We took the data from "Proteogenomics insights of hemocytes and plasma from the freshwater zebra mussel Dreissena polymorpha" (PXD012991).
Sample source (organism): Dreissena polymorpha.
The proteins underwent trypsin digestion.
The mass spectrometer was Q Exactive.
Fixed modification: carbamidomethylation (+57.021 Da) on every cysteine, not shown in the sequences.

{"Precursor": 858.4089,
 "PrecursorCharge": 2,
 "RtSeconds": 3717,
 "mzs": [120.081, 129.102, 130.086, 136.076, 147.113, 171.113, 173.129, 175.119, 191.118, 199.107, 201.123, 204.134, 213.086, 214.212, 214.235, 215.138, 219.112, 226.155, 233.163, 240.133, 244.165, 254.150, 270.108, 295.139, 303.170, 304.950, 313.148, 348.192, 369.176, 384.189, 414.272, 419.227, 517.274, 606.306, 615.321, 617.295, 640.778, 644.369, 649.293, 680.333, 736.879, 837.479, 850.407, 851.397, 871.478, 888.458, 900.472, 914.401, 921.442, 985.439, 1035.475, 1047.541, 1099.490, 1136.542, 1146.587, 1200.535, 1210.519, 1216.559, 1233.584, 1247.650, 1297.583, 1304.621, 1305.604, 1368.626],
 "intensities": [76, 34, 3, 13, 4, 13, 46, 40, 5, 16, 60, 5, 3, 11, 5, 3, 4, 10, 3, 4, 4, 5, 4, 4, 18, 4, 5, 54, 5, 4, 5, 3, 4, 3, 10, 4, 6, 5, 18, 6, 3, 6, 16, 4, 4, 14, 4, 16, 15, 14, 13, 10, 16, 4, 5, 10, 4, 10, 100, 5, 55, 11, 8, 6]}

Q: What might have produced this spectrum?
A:
  SLFAPTNASM[+15.9949]YNLDR | 0.99

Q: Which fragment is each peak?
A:
ion	m/z
y11-CH4SO+	1233.584
imm. F	120.081
b2+	201.123
y11+	1297.583
b3+	348.192
a2+	173.129
y1+	175.119
y11++	649.293
y7-CH4SO+	850.407
int PT	199.107
y9+	1099.490
y7+	914.401
y8-CH4SO+	921.442
y8+	985.439
imm. Y	136.076
int PT-CO	171.113
y12-CH4SO+	1304.621
y10+	1200.535
y5+	680.333
y11-NH3++	640.778
y12+	1368.626
int PTN	313.148
int FA-CO	191.118
int APTN	384.189
int FA	219.112
int PTN-H2O	295.139
y11-CH4SO++	617.295
y4+	517.274
b4+	419.227